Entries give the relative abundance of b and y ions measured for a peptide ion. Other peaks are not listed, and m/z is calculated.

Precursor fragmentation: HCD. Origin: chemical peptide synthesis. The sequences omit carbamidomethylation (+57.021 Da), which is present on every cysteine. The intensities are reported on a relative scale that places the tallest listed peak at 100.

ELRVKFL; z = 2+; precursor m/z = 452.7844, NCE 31
132.102 23 y(1)+
279.170 35 y(2)+
313.703 3 b(5)++
331.721 4 y(5)++
387.237 62 b(6)++
388.263 9 y(6)++
399.235 14 b(3)+
498.303 6 b(4)+
626.398 100 b(5)+
662.435 16 y(5)+
773.467 22 b(6)+

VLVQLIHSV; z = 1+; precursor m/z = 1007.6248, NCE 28
213.160 27 b(2)+
342.177 92 y(3)+
440.287 25 b(4)+
455.261 30 y(4)+
553.371 100 b(5)+
666.455 50 b(6)+
696.404 22 y(6)+
803.514 80 b(7)+
890.546 67 b(8)+

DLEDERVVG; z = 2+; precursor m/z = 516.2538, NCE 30
175.108 13 y(2)+
229.118 48 b(2)+
358.161 4 b(3)+
379.669 6 b(6)++
429.204 3 b(7)++
430.277 8 y(4)+
559.320 36 y(5)+
674.347 54 y(6)+
758.332 15 b(6)+
803.389 100 y(7)+
857.400 28 b(7)+

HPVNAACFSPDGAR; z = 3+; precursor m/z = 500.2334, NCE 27
175.119 3 y(1)+
235.119 7 b(2)+
258.132 31 y(5)++
260.137 5 b(5)++
295.656 12 b(6)++
301.648 11 y(6)++
303.178 25 y(3)+
375.671 9 b(7)++
418.204 9 y(4)+
448.230 7 b(4)+
455.198 3 y(8)++
492.721 7 b(9)++
515.257 100 y(5)+
519.267 29 b(5)+
590.305 45 b(6)+
602.289 49 y(6)+
749.358 37 y(7)+
750.335 46 b(7)+
897.404 9 b(8)+
909.388 15 y(8)+
984.436 3 b(9)+

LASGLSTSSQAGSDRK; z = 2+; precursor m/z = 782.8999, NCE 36
185.128 23 b(2)+
303.214 36 y(2)+
329.182 10 b(4)+
562.294 31 y(5)+
633.331 24 y(6)+
690.839 28 y(14)++
726.358 8 y(15)++
761.390 20 y(7)+
848.422 20 y(8)+
935.454 49 y(9)+
1036.502 49 y(10)+
1123.534 100 y(11)+
1236.618 10 y(12)+
1293.639 8 y(13)+
1380.671 20 y(14)+